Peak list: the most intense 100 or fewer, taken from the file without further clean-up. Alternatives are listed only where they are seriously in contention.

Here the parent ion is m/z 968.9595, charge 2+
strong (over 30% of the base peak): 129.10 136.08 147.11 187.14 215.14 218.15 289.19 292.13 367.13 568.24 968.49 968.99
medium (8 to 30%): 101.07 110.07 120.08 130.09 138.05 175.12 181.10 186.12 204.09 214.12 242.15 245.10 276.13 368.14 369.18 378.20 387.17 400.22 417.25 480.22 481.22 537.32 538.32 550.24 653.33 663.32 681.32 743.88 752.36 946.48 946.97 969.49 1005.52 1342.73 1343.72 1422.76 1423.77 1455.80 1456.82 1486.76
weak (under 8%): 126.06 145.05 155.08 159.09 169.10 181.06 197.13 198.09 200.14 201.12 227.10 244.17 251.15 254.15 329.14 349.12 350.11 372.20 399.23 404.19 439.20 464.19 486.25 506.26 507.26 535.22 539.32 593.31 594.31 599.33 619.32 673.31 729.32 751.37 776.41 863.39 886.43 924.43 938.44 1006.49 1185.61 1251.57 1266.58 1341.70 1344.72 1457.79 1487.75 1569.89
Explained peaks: 147.11 = y1 +K, 218.15 = y2 +A, 289.19 = y3 +A, 417.25 = y4 +Q, 568.24 = y5 +C(triox), 681.32 = y6 +L, 752.36 = y7 +A, 215.14 = b2 +TI, 378.20 = b3 +Y, 506.26 = b4 +Q, 653.33 = b5 +F, 129.10 = y1-H2O, 130.09 = y1-NH3, 200.14 = y2-H2O, 201.12 = y2-NH3, 399.23 = y4-H2O, 400.22 = y4-NH3, 863.39 = y8-H2O, 1266.58 = y11-H2O, 197.13 = b2-H2O, 187.14 = a2, 329.14 = int. QEA, 404.19 = int. QFQ, 439.20 = int. YQF, 101.07 = immonium Q, 120.08 = immonium F, 136.08 = immonium Y
Proposed sequence: TIYQFQFQEALC(triox)QAAK 90%
Calculated mass: 1935.9037 Da
Matched intensity: 40%
Backbone bonds with an ion: 11 of 15
Protein's organism: Mus musculus
Stretches of unproven order: T1-I2, Q6-E9

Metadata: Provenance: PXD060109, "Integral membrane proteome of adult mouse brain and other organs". The biological source of the sample is Mus musculus. Conditions of this sample: genotype: wild type; material: intestine; extract: integral membrane fraction (carbonate-extracted); time: adult. Peptides were produced with trypsin as the protease.